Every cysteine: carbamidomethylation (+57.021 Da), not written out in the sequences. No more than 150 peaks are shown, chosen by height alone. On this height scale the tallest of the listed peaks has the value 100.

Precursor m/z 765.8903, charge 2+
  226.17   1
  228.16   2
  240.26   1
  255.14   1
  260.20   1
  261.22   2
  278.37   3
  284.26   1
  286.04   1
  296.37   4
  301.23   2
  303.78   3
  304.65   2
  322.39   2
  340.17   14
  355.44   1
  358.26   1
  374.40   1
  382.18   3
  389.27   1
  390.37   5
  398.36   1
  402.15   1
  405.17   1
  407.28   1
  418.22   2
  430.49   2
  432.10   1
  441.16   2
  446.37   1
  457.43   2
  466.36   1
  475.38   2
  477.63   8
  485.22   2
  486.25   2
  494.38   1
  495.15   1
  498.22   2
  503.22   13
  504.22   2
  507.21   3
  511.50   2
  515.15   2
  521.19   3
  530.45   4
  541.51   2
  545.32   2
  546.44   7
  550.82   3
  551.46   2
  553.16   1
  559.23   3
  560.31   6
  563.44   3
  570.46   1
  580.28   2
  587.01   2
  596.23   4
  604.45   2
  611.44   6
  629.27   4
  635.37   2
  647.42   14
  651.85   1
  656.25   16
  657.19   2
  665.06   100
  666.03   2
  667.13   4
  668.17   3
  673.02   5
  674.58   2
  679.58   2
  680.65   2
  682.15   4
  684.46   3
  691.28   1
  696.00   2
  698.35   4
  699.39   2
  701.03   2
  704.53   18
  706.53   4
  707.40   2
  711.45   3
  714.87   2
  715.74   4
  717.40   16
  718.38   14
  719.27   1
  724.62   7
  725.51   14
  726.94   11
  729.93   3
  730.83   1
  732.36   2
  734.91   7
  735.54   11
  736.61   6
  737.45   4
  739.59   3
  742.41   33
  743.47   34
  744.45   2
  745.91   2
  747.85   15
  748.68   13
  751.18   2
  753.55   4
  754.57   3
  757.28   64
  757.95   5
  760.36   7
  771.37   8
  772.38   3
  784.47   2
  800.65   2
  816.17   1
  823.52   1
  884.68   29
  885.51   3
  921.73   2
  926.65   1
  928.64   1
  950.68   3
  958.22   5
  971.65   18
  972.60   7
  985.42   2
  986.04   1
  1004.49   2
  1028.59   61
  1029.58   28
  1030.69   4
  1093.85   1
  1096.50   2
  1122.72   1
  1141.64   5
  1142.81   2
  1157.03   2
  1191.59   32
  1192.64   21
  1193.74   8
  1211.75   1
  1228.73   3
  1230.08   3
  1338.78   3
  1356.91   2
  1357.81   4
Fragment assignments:
390.37,y3+ +SQR
546.44,y4+ +K[+27.9949]
674.58,y5+ +Q
771.37,y6+ +P
884.68,y7+ +L
971.65,y8+ +S
1028.59,y9+ +G
1191.59,y10+ +Y
665.06,y11++ +H
340.17,b3+ +TTH
503.22,b4+ +Y
560.31,b5+ +G
647.42,b6+ +S
760.36,b7+ +L
1141.64,b10+ +PQK[+27.9949]
1228.73,b11+ +S
629.27,b6-H2O+
742.41,b7-H2O+
1338.78,b12-H2O+
475.38,a4+
757.28,prec-H2O++
504.22,b4+ isotope
772.38,y6+ isotope
885.51,y7+ isotope
972.60,y8+ isotope
1029.58,y9+ isotope
1142.81,b10+ isotope
1192.64,y10+ isotope
Matches:
* TTHYGSLPQK[+27.9949]SQR, 0.80
* TTHYGSLPQKS[+27.9949]QR, 0.10
The site of the modification is ambiguous.
Protein match: Myelin basic protein (Mbp, P02688) | Protein positions: 91-103 | Neutral mass: 1529.766 Da

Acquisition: Organisms in this study: Mus musculus and Rattus norvegicus. Sample details: material: brain plasma membrane-enriched fraction; extract: solubilised in ComplexioLyte CL-91. The proteins underwent trypsin digestion. MS2 resolution: low (0.5 m/z tolerance).